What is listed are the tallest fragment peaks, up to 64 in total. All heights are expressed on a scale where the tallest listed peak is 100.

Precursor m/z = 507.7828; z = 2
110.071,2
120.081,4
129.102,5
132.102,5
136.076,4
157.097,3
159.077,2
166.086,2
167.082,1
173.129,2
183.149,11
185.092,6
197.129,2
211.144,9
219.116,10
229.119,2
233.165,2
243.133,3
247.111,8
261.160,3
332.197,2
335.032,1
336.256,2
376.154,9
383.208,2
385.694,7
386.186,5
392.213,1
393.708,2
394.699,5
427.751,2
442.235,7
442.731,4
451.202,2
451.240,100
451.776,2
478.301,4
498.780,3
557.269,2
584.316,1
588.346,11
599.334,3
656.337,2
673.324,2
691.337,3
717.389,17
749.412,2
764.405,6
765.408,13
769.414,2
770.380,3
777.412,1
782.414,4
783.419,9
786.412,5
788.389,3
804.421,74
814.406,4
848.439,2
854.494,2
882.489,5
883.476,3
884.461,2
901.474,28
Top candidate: LPSESRVNI
Match probability: 0.99
Modifications: none
Calculated monoisotopic mass: 1013.5506 Da
Error: +0.5 ppm
Explained intensity: 65%
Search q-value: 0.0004
From protein: Leucine-rich repeat-containing protein 40 (LRRC40, Q9H9A6)
Species: Homo sapiens
Observed mass: 1013.551 Da
Peak assignments: 132.10 y1, 157.10 int PS-CO, 167.08 int PS-H2O, 183.15 a2, 185.09 int PS, 211.14 b2, 229.12 y2-NH3, 393.71 y7-H2O^2+, 442.24 b8^2+, 442.73 y8-NH3^2+, 451.24 y8^2+, 498.78 precursor-H2O^2+, 557.27 int PSESR, 588.35 y5, 656.34 int PSESRV, 717.39 y6, 769.41 b7, 786.41 y7-H2O, 804.42 y7, 901.47 y8

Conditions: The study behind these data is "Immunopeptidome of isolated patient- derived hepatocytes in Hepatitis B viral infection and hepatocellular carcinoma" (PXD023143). Taxon: Homo sapiens. The peptides were measured without protease digestion. Fragmentation: HCD; instrument: Orbitrap Fusion Lumos.